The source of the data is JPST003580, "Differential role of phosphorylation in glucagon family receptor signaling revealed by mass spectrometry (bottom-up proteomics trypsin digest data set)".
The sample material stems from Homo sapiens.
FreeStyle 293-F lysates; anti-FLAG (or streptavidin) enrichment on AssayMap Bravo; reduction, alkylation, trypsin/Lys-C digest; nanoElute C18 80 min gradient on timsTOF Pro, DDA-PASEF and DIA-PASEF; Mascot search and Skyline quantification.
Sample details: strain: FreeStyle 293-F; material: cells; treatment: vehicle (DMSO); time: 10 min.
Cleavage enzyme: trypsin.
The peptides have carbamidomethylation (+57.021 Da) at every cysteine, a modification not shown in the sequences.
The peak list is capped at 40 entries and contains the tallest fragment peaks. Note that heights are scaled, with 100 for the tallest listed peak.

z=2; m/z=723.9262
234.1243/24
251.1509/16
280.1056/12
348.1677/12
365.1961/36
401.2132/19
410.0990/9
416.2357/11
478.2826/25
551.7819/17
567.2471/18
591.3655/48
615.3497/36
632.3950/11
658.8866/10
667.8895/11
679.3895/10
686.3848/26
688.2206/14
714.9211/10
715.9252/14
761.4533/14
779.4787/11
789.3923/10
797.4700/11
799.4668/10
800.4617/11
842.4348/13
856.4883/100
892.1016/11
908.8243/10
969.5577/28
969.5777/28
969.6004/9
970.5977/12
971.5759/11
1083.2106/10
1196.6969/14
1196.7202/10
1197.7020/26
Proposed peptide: LHNLLGLATLPER, 99%
Theoretical neutral mass: 1445.8354 Da; Mass error: +1.7 ppm; Backbone bonds with an ion: 8 of 12; Source protein: Glucagon receptor (GCGR, P47871); Position in protein: 249-261; Residues the ladder does not order: L1-H2, T9-L10, P11-R13
What each peak is:
234.1243/24 = none
251.1509/16 = b2
280.1056/12 = none
348.1677/12 = b3-NH3
365.1961/36 = b3
401.2132/19 = y3
410.0990/9 = none
416.2357/11 = none
478.2826/25 = b4
551.7819/17 = none
567.2471/18 = none
591.3655/48 = b5
615.3497/36 = y5
632.3950/11 = none
658.8866/10 = none
667.8895/11 = none
679.3895/10 = none
686.3848/26 = y6
688.2206/14 = none
714.9211/10 = prec-H2O++
715.9252/14 = none
761.4533/14 = b7
779.4787/11 = none
789.3923/10 = none
797.4700/11 = none
799.4668/10 = y7
800.4617/11 = none
842.4348/13 = none
856.4883/100 = y8
892.1016/11 = none
908.8243/10 = none
969.5577/28 = none
969.5777/28 = y9
969.6004/9 = none
970.5977/12 = none
971.5759/11 = none
1083.2106/10 = none
1196.6969/14 = y11
1196.7202/10 = none
1197.7020/26 = none